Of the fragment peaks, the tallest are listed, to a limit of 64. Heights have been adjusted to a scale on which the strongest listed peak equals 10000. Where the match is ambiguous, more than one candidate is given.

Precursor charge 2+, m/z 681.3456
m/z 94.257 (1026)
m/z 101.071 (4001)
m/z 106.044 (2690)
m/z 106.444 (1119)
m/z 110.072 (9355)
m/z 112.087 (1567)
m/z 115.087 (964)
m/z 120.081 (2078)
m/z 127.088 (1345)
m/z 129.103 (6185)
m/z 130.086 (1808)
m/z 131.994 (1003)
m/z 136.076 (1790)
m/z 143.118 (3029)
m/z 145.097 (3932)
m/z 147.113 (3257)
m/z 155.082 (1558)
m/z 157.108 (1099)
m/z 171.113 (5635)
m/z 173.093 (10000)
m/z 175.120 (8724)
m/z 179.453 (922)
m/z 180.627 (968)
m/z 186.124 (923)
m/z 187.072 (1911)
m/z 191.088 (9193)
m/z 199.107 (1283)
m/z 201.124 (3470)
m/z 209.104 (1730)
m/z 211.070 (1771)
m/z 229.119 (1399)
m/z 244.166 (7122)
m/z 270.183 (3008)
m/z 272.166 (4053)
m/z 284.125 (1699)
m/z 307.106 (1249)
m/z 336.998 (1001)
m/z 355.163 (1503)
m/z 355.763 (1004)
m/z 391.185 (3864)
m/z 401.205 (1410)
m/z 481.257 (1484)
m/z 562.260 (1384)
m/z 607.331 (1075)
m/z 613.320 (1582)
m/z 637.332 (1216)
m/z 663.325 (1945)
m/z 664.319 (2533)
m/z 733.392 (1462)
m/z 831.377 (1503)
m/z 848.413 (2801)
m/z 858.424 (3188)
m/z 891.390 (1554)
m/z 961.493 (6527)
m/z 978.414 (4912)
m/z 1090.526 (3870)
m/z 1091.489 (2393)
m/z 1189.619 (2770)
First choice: TAVELDTNDQKK, fairly high, 90%
Mods: none; Chemical formula: C56H96N16O23; Calculated mass: 1360.6834 Da; Error: -5.0 ppm; Matched intensity: 36%; Source protein: Peptidase propeptide and YPEB domain protein (SRIMR7_08755, A0ABY3YWB7); Specificity: one end was not made by the enzyme
Interpreted peaks: [(173.09, "b2"), (244.17, "a3"), (961.49, "y8"), (129.10, "y1-H2O"), (101.07, "immonium Q"), (145.10, "a2"), (1090.53, "y9"), (147.11, "y1"), (848.41, "y7"), (1189.62, "y10"), (130.09, "y1-NH3"), (155.08, "b2-H2O"), (831.38, "y7-NH3"), (481.26, "y8²⁺"), (733.39, "y6"), (401.21, "b4")]

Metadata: Sample source (organism): Streptomyces rimosus subsp. rimosus. The enzyme used for digestion was trypsin. Note that the instrument was Q Exactive HF. Fragment m/z values are singly charged equivalents where a charge could be assigned, and as recorded otherwise.